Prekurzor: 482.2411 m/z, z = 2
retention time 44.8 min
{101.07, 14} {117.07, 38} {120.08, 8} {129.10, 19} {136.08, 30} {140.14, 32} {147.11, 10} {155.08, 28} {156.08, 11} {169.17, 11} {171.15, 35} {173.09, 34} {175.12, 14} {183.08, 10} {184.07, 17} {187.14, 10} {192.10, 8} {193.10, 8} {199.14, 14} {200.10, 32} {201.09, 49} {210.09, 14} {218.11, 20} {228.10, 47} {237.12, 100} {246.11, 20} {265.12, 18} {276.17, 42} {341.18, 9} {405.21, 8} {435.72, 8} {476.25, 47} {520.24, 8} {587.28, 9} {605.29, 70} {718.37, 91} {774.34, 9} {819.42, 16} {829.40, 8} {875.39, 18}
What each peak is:
- 175.12: y1 +R
- 276.17: y2 +T
- 405.21: y3 +E
- 476.25: y4 +A
- 605.29: y5 +E
- 718.37: y6 +L
- 819.42: y7 +T
- 246.11: b2 +(+57.02)-ST
- 587.28: y5-H2O
- 228.10: b2-H2O
- 341.18: b3-H2O
- 117.07: a1
- 218.11: a2
- 173.09: internal EA-CO
- 183.08: internal EA-H2O
- 201.09: internal EA
Leading candidate: (+57.02)-STLEAETR
Match confidence: 0.90
Other candidates: none in contention
PTMs: carbamidomethylation on the N-terminus
Monoisotopic mass: 962.4669 Da
Explained intensity: 53%
Cleavages seen: 7 of 7
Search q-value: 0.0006
Source protein: Desmoplakin (DSP, P15924)
Residues: 1841-1848
Taxon: Homo sapiens
Observed mass: 962.468 Da

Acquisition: Origin (species): Homo sapiens. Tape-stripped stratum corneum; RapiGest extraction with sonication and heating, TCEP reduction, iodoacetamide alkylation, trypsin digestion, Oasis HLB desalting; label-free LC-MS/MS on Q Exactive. The sample: material: skin stratum corneum (tape strip); clinical group: normal skin. Proteins were digested with trypsin. Run on Q Exactive, fragmented with HCD.